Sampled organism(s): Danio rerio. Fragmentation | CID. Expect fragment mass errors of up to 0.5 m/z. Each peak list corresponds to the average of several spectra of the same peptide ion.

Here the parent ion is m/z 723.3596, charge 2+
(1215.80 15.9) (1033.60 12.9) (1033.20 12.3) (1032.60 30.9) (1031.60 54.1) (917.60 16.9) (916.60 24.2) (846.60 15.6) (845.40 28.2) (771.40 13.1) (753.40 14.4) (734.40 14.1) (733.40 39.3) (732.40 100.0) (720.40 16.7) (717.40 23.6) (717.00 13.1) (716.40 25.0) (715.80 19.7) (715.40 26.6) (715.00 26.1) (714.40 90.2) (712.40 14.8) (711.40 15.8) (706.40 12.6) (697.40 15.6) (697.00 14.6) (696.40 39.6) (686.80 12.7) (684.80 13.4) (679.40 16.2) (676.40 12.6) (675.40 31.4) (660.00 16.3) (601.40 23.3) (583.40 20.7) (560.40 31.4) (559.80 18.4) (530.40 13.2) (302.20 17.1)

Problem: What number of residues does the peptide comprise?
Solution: Length: 14 residues.

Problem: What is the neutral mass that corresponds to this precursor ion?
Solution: 1444.705 Da, where the mass equals 2 times (m/z − 1.00728).

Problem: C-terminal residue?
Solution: Lysine, written K.

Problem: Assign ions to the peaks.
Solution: 560.40 -> y5; 675.40 -> y6; 732.40 -> y7; 845.40 -> y8; 916.60 -> y9; 1031.60 -> y10; 1215.80 -> y12; 302.20 -> b3; 530.40 -> b5; 601.40 -> b6; 771.40 -> b8; 583.40 -> b6-H2O; 696.40 -> b7-H2O; 753.40 -> b8-H2O; 676.40 -> y6 isotope; 733.40 -> y7 isotope; 846.60 -> y8 isotope; 917.60 -> y9 isotope; 1032.60 -> y10 isotope

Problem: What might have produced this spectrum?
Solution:
* TEAIDALGDGDLQK - 0.99